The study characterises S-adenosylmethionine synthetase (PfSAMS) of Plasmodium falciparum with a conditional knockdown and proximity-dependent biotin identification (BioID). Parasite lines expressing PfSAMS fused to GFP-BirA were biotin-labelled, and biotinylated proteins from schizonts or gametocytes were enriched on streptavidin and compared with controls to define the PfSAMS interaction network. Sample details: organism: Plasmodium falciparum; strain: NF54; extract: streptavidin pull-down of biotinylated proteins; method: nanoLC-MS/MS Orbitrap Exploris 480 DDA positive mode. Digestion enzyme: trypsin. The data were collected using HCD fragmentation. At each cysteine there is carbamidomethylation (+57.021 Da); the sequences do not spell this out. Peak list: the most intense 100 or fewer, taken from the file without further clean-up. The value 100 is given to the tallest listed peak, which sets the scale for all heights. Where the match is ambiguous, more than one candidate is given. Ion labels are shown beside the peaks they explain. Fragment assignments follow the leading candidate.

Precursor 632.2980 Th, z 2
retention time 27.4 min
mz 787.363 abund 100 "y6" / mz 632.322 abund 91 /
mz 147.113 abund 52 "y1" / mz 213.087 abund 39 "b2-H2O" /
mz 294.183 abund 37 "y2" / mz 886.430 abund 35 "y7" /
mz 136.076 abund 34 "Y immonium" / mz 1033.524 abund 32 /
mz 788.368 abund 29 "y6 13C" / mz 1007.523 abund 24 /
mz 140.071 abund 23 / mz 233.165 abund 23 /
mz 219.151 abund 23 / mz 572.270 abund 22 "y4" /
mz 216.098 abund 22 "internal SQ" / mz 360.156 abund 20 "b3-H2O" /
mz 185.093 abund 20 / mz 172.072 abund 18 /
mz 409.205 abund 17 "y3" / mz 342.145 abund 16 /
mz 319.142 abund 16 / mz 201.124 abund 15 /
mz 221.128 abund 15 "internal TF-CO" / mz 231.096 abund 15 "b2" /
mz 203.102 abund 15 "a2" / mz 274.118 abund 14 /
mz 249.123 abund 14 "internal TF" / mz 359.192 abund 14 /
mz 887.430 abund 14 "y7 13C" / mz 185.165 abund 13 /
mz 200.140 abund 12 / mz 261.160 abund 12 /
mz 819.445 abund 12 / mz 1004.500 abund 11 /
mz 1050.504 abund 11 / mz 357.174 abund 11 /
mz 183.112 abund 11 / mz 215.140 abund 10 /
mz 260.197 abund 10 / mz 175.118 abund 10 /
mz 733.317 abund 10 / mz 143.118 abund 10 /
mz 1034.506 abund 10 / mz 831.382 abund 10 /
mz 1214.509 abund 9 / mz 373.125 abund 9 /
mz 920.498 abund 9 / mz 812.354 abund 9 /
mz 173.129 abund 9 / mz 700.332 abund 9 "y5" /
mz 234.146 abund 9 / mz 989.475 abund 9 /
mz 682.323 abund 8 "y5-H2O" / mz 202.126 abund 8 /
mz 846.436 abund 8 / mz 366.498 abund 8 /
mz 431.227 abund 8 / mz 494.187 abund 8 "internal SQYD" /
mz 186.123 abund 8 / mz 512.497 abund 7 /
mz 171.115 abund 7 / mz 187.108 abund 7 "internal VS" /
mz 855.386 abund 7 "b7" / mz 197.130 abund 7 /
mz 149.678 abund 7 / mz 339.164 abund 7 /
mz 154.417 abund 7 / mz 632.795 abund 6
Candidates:
1. ETFVSQYDFK - 0.99
Mods: none | Elemental formula: C59H82N12O19 | Theoretical neutral mass: 1262.5819 Da | Precursor mass error: -0.4 ppm | Share of listed intensity explained: 45% | Backbone bonds with an ion: 8 of 9 | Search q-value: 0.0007 | Stretches of unproven order: E1-T2